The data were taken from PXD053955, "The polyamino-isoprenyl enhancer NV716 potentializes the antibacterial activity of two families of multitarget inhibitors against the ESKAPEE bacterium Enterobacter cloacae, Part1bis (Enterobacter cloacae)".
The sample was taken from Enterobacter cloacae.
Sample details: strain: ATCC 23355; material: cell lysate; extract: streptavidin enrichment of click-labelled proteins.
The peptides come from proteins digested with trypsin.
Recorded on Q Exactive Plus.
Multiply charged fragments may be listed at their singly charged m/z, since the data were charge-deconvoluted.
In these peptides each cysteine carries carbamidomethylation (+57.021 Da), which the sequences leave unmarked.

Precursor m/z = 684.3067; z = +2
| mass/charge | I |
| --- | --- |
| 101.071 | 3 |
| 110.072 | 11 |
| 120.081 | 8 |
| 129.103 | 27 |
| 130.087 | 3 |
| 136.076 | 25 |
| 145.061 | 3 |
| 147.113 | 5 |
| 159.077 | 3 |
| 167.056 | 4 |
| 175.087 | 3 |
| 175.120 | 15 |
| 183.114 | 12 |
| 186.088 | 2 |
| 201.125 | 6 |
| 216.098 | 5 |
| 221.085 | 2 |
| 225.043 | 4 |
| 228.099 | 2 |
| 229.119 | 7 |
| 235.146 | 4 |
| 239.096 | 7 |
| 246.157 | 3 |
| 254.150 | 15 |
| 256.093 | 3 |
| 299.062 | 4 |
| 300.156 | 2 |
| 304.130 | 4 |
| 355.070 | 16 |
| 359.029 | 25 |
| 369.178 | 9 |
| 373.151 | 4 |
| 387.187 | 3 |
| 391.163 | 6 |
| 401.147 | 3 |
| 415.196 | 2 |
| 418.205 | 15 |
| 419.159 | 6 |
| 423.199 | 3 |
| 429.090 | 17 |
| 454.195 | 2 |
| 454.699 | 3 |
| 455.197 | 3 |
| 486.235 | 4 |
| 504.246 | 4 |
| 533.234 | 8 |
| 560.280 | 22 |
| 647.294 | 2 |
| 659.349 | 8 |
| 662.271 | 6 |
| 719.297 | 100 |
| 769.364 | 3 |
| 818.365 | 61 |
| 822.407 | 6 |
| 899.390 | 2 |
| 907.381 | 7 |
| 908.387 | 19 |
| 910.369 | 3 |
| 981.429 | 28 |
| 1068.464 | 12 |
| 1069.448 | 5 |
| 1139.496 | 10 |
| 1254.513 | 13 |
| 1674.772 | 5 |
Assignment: LS(+27.99)ASYVGEDNER (medium); else (+27.99)-LSASYVGEDNER (very low)
The fragments leave the site open.
Peaks accounted for (top candidate):
136.076 imm. Y
159.077 int(AS)
175.120 y1
201.125 a2
229.119 b2
300.156 b3
369.178 b4-H2O
387.187 b4
418.205 y3
533.234 y4
662.271 y5
719.297 y6
818.365 y7
981.429 y8
1068.464 y9
1139.496 y10
1254.513 y11